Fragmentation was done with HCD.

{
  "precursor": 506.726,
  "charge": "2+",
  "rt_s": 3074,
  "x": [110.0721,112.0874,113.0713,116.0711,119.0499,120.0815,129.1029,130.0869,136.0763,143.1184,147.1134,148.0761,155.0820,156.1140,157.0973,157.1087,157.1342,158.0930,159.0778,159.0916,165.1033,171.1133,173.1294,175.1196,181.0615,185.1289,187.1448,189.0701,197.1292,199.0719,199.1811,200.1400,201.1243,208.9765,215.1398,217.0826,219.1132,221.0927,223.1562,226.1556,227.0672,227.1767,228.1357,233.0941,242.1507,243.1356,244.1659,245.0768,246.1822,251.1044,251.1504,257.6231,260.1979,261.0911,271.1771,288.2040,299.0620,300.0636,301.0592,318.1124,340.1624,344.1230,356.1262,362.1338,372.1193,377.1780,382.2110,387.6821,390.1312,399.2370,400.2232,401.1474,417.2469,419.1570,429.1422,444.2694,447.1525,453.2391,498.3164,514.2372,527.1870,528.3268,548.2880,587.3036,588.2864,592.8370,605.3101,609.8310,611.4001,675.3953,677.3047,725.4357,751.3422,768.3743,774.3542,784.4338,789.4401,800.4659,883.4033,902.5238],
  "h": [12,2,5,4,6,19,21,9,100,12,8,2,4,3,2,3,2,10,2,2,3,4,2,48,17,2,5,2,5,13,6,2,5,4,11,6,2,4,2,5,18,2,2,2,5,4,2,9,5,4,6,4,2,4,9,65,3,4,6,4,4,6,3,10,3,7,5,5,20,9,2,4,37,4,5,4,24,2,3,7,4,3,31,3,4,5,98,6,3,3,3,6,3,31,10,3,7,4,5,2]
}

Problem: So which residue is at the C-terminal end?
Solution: Arginine, R.

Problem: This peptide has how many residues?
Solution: Residue count: 8.

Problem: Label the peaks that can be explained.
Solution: 136.0763 = immonium Y, 605.3101 = y5, 288.2040 = y2, 175.1196 = y1, 417.2469 = y3, 768.3743 = y6, 548.2880 = y4, 447.1525 = b4-H2O, 390.1312 = b3-H2O, 227.0672 = b2-H2O, 215.1398 = int EL-CO, 158.0930 = y1-NH3, 245.0768 = b2, 271.1771 = y2-NH3, 399.2370 = y3-H2O, 217.0826 = a2, 883.4033 = y7, 588.2864 = y5-NH3, 221.0927 = int YG, 318.1124 = int GME, 261.0911 = int ME, 243.1356 = int EL, 587.3036 = y5-H2O, 751.3422 = y6-NH3, 157.1087 = y1-H2O, 112.0874 = immonium R-NH3, 233.0941 = int ME-CO, 189.0701 = int GM, 400.2232 = y3-NH3

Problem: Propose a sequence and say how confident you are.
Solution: EDYGMELR 99%

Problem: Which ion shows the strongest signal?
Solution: At m/z 136.0763: immonium Y, corresponding to the immonium ion of tyrosine.

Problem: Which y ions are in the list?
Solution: y1, y2, y3, y4, y5, y6 and y7.

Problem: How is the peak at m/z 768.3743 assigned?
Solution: The peak at m/z 768.3743 is the ion y6, which here means the last 6 residues (YGMELR), charge 1+.

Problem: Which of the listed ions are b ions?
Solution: b2.